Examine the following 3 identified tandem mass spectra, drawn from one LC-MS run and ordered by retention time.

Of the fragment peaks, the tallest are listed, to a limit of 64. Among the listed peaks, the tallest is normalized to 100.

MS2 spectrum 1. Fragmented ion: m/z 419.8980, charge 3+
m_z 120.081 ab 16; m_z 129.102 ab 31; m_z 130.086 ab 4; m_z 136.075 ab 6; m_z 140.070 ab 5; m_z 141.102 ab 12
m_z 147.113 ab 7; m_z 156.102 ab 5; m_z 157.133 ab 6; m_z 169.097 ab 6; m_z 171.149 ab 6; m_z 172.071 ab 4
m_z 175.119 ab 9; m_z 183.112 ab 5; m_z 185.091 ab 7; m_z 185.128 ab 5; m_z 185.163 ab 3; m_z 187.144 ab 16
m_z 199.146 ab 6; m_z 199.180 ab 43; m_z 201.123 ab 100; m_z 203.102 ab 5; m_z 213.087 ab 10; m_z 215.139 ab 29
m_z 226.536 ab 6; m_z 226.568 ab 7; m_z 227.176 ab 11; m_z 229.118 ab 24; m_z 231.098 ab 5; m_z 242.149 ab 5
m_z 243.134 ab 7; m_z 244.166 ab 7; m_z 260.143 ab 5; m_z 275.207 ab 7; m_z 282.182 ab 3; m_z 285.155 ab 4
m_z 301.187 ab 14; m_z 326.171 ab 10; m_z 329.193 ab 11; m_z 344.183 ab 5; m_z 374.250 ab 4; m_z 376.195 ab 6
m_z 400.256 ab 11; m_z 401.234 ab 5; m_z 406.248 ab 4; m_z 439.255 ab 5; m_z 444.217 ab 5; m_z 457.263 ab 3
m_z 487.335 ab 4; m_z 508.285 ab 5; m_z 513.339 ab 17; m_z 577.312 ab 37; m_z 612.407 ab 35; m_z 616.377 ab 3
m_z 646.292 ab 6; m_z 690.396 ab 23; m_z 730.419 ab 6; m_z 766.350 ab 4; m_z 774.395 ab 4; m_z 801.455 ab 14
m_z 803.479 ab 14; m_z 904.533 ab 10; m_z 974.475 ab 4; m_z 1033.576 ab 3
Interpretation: DIDIANELAKR (95%)
Modified residues: none
Observed mass: 1256.672 Da
Fragment matches:
m_z 120.081 ab 16 assignment ?; m_z 129.102 ab 31 assignment ?; m_z 130.086 ab 4 assignment ?; m_z 136.075 ab 6 assignment ?; m_z 140.070 ab 5 assignment ?; m_z 141.102 ab 12 assignment ?
m_z 147.113 ab 7 assignment ?; m_z 156.102 ab 5 assignment ?; m_z 157.133 ab 6 assignment ?; m_z 169.097 ab 6 assignment ?; m_z 171.149 ab 6 assignment ?; m_z 172.071 ab 4 assignment ?
m_z 175.119 ab 9 assignment y1; m_z 183.112 ab 5 assignment ?; m_z 185.091 ab 7 assignment ?; m_z 185.128 ab 5 assignment ?; m_z 185.163 ab 3 assignment ?; m_z 187.144 ab 16 assignment ?
m_z 199.146 ab 6 assignment ?; m_z 199.180 ab 43 assignment ?; m_z 201.123 ab 100 assignment a2; m_z 203.102 ab 5 assignment ?; m_z 213.087 ab 10 assignment ?; m_z 215.139 ab 29 assignment ?
m_z 226.536 ab 6 assignment ?; m_z 226.568 ab 7 assignment ?; m_z 227.176 ab 11 assignment ?; m_z 229.118 ab 24 assignment b2; m_z 231.098 ab 5 assignment ?; m_z 242.149 ab 5 assignment ?
m_z 243.134 ab 7 assignment ?; m_z 244.166 ab 7 assignment ?; m_z 260.143 ab 5 assignment ?; m_z 275.207 ab 7 assignment ?; m_z 282.182 ab 3 assignment ?; m_z 285.155 ab 4 assignment ?
m_z 301.187 ab 14 assignment ?; m_z 326.171 ab 10 assignment ?; m_z 329.193 ab 11 assignment ?; m_z 344.183 ab 5 assignment ?; m_z 374.250 ab 4 assignment y3; m_z 376.195 ab 6 assignment ?
m_z 400.256 ab 11 assignment ?; m_z 401.234 ab 5 assignment y7++; m_z 406.248 ab 4 assignment ?; m_z 439.255 ab 5 assignment ?; m_z 444.217 ab 5 assignment ?; m_z 457.263 ab 3 assignment ?
m_z 487.335 ab 4 assignment y4; m_z 508.285 ab 5 assignment ?; m_z 513.339 ab 17 assignment ?; m_z 577.312 ab 37 assignment ?; m_z 612.407 ab 35 assignment ?; m_z 616.377 ab 3 assignment y5
m_z 646.292 ab 6 assignment ?; m_z 690.396 ab 23 assignment ?; m_z 730.419 ab 6 assignment y6; m_z 766.350 ab 4 assignment ?; m_z 774.395 ab 4 assignment ?; m_z 801.455 ab 14 assignment y7
m_z 803.479 ab 14 assignment ?; m_z 904.533 ab 10 assignment ?; m_z 974.475 ab 4 assignment ?; m_z 1033.576 ab 3 assignment ?

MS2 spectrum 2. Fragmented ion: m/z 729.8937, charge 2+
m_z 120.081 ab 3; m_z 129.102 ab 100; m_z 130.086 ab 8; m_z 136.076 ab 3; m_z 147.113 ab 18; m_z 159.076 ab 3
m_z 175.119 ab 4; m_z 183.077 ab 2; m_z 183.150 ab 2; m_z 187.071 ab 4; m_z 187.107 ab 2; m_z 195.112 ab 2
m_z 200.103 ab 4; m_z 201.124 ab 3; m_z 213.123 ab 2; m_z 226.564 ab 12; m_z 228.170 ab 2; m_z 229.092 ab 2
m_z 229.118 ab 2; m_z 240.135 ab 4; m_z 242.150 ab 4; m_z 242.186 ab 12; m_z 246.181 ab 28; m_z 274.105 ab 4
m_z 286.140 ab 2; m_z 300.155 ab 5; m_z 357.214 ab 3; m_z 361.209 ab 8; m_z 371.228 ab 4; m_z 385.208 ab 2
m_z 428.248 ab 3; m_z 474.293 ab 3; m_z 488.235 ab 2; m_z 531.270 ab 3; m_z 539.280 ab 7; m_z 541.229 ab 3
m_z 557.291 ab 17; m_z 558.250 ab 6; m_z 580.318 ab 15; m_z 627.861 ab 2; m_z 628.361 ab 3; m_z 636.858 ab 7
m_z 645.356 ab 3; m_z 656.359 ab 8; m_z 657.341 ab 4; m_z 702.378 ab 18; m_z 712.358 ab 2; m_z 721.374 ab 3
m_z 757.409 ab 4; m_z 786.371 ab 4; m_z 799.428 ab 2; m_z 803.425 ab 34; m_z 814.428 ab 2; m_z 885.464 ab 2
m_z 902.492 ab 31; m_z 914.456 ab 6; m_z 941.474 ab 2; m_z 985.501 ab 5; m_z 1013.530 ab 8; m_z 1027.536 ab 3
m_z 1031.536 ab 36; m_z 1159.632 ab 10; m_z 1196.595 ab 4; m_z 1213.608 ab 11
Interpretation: ADIKEVTGGNIDVK (99%)
Modified residues: none
Observed mass: 1457.773 Da
Fragment matches:
m_z 120.081 ab 3 assignment ?; m_z 129.102 ab 100 assignment y1-H2O; m_z 130.086 ab 8 assignment y1-NH3; m_z 136.076 ab 3 assignment ?; m_z 147.113 ab 18 assignment y1; m_z 159.076 ab 3 assignment a2
m_z 175.119 ab 4 assignment ?; m_z 183.077 ab 2 assignment ?; m_z 183.150 ab 2 assignment ?; m_z 187.071 ab 4 assignment b2; m_z 187.107 ab 2 assignment ?; m_z 195.112 ab 2 assignment ?
m_z 200.103 ab 4 assignment ?; m_z 201.124 ab 3 assignment int VT; m_z 213.123 ab 2 assignment ?; m_z 226.564 ab 12 assignment ?; m_z 228.170 ab 2 assignment y2-H2O; m_z 229.092 ab 2 assignment int GGN
m_z 229.118 ab 2 assignment int DI; m_z 240.135 ab 4 assignment ?; m_z 242.150 ab 4 assignment ?; m_z 242.186 ab 12 assignment int IK; m_z 246.181 ab 28 assignment y2; m_z 274.105 ab 4 assignment ?
m_z 286.140 ab 2 assignment ?; m_z 300.155 ab 5 assignment b3; m_z 357.214 ab 3 assignment int DIK; m_z 361.209 ab 8 assignment y3; m_z 371.228 ab 4 assignment int IKE; m_z 385.208 ab 2 assignment ?
m_z 428.248 ab 3 assignment b4; m_z 474.293 ab 3 assignment y4; m_z 488.235 ab 2 assignment ?; m_z 531.270 ab 3 assignment ?; m_z 539.280 ab 7 assignment b5-H2O; m_z 541.229 ab 3 assignment ?
m_z 557.291 ab 17 assignment b5; m_z 558.250 ab 6 assignment ?; m_z 580.318 ab 15 assignment y11++; m_z 627.861 ab 2 assignment y12-H2O++; m_z 628.361 ab 3 assignment a6; m_z 636.858 ab 7 assignment y12++
m_z 645.356 ab 3 assignment y6; m_z 656.359 ab 8 assignment b6; m_z 657.341 ab 4 assignment ?; m_z 702.378 ab 18 assignment y7; m_z 712.358 ab 2 assignment ?; m_z 721.374 ab 3 assignment p-NH3++
m_z 757.409 ab 4 assignment b7; m_z 786.371 ab 4 assignment ?; m_z 799.428 ab 2 assignment ?; m_z 803.425 ab 34 assignment y8; m_z 814.428 ab 2 assignment b8; m_z 885.464 ab 2 assignment y9-NH3
m_z 902.492 ab 31 assignment y9; m_z 914.456 ab 6 assignment ?; m_z 941.474 ab 2 assignment ?; m_z 985.501 ab 5 assignment b10; m_z 1013.530 ab 8 assignment y10-H2O; m_z 1027.536 ab 3 assignment ?
m_z 1031.536 ab 36 assignment y10; m_z 1159.632 ab 10 assignment y11; m_z 1196.595 ab 4 assignment ?; m_z 1213.608 ab 11 assignment b12

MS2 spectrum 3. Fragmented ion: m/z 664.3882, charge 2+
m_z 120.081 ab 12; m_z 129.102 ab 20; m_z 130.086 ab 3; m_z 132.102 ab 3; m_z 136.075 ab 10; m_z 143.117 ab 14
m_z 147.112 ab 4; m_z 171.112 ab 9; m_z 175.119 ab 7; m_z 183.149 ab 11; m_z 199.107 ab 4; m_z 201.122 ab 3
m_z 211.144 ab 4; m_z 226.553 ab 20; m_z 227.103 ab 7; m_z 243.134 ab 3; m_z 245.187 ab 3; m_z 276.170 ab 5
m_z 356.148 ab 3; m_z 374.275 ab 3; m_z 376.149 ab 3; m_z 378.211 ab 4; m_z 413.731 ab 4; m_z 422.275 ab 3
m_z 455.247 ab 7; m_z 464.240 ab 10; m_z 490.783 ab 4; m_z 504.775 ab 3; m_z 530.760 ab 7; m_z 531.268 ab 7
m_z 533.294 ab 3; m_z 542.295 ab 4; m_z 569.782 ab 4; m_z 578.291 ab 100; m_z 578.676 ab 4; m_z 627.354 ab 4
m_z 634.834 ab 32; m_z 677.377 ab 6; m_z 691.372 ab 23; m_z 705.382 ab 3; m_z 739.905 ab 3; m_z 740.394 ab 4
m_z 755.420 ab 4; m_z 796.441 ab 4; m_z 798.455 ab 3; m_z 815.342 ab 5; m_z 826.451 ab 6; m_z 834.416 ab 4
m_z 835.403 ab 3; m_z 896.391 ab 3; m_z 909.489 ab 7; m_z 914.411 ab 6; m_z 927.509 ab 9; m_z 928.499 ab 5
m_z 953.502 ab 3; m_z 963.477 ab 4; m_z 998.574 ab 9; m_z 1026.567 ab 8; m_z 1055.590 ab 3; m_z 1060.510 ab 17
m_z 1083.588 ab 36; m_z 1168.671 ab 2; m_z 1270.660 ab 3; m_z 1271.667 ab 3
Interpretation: TRLQQQATVGIL (99%)
Modified residues: none
Observed mass: 1326.762 Da
Fragment matches:
m_z 120.081 ab 12 assignment ?; m_z 129.102 ab 20 assignment ?; m_z 130.086 ab 3 assignment ?; m_z 132.102 ab 3 assignment y1; m_z 136.075 ab 10 assignment ?; m_z 143.117 ab 14 assignment ?
m_z 147.112 ab 4 assignment ?; m_z 171.112 ab 9 assignment ?; m_z 175.119 ab 7 assignment ?; m_z 183.149 ab 11 assignment ?; m_z 199.107 ab 4 assignment ?; m_z 201.122 ab 3 assignment ?
m_z 211.144 ab 4 assignment ?; m_z 226.553 ab 20 assignment ?; m_z 227.103 ab 7 assignment ?; m_z 243.134 ab 3 assignment ?; m_z 245.187 ab 3 assignment y2; m_z 276.170 ab 5 assignment ?
m_z 356.148 ab 3 assignment ?; m_z 374.275 ab 3 assignment ?; m_z 376.149 ab 3 assignment ?; m_z 378.211 ab 4 assignment b6++; m_z 413.731 ab 4 assignment b7++; m_z 422.275 ab 3 assignment ?
m_z 455.247 ab 7 assignment b8-H2O++; m_z 464.240 ab 10 assignment ?; m_z 490.783 ab 4 assignment ?; m_z 504.775 ab 3 assignment b9-H2O++; m_z 530.760 ab 7 assignment ?; m_z 531.268 ab 7 assignment ?
m_z 533.294 ab 3 assignment b10-H2O++; m_z 542.295 ab 4 assignment b10++; m_z 569.782 ab 4 assignment ?; m_z 578.291 ab 100 assignment ?; m_z 578.676 ab 4 assignment ?; m_z 627.354 ab 4 assignment b5
m_z 634.834 ab 32 assignment ?; m_z 677.377 ab 6 assignment ?; m_z 691.372 ab 23 assignment ?; m_z 705.382 ab 3 assignment ?; m_z 739.905 ab 3 assignment ?; m_z 740.394 ab 4 assignment ?
m_z 755.420 ab 4 assignment b6; m_z 796.441 ab 4 assignment ?; m_z 798.455 ab 3 assignment a7; m_z 815.342 ab 5 assignment ?; m_z 826.451 ab 6 assignment b7; m_z 834.416 ab 4 assignment ?
m_z 835.403 ab 3 assignment ?; m_z 896.391 ab 3 assignment ?; m_z 909.489 ab 7 assignment b8-H2O; m_z 914.411 ab 6 assignment ?; m_z 927.509 ab 9 assignment b8; m_z 928.499 ab 5 assignment ?
m_z 953.502 ab 3 assignment ?; m_z 963.477 ab 4 assignment ?; m_z 998.574 ab 9 assignment a9; m_z 1026.567 ab 8 assignment b9; m_z 1055.590 ab 3 assignment a10; m_z 1060.510 ab 17 assignment ?
m_z 1083.588 ab 36 assignment b10; m_z 1168.671 ab 2 assignment ?; m_z 1270.660 ab 3 assignment ?; m_z 1271.667 ab 3 assignment ?

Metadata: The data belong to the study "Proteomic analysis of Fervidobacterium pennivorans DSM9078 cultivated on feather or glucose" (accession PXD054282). The specimen is from Fervidobacterium pennivorans DSM 9078. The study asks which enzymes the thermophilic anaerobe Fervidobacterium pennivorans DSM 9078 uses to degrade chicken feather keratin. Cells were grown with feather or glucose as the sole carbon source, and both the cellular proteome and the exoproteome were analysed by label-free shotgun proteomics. Sample details: strain: DSM 9078; genome: CP003260. Proteins were cut into peptides with trypsin. Instrument = Orbitrap Exploris 480.